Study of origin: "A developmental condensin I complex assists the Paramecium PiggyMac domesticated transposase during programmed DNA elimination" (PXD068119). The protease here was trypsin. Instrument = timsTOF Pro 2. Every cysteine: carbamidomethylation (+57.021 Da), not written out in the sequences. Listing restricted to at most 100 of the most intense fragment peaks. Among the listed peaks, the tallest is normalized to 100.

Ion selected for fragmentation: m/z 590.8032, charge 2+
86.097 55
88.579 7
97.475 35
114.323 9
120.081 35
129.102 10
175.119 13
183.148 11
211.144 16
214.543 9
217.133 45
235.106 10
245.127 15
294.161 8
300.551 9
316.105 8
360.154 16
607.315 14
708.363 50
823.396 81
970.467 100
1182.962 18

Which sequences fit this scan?
LPFDTSTPFR 0.99

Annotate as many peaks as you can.
imm. L/I: 86.097
imm. F: 120.081
y1: 175.119
a2: 183.148
b2: 211.144
internal PF-CO: 217.133
internal PF: 245.127
internal PFD: 360.154
y5: 607.315
y6: 708.363
y7: 823.396
y8: 970.467

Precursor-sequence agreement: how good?
Since the calculated m/z is 590.8035, the error works out to -0.5 ppm.

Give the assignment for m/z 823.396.
m/z 823.396 is due to y7, that is, the last 7 residues (DTSTPFR), charge 1+.